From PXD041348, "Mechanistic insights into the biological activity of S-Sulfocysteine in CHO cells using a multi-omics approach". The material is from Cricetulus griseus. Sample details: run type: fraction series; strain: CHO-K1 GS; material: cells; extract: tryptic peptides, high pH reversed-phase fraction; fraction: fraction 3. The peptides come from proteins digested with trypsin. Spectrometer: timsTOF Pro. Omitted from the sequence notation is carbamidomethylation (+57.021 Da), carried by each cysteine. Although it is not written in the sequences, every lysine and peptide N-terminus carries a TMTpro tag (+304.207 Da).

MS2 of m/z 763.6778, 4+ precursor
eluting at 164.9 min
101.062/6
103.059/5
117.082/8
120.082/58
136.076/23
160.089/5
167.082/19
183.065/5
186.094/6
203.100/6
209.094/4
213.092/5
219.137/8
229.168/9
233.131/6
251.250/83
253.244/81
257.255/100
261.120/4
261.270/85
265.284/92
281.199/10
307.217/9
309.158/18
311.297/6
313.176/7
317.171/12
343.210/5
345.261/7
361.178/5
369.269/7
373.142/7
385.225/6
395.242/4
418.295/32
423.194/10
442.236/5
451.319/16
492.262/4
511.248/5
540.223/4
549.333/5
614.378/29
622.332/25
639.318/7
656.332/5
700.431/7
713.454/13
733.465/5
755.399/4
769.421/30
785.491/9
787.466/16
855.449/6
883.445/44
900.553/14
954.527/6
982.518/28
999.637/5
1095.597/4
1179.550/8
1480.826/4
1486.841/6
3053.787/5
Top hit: LPQGSLVPYLPNAVEQAGEAVYK
Estimated confidence: strong
Close rivals: nothing close
Modifications: only the fixed ones
Calculated monoisotopic mass: 3050.6938 Da
Mass error: -3.8 ppm
Share of listed intensity explained: 14%
Order not shown by the fragments: P2-G4, V7-A20
Fragment assignments: {"immonium Y": 136.076, "b(1)": 418.295, "y(1)": 451.319, "y(2)": 614.378, "b(4)": 700.431, "y(3)": 713.454, "b(5)": 787.466, "b(6)": 900.553}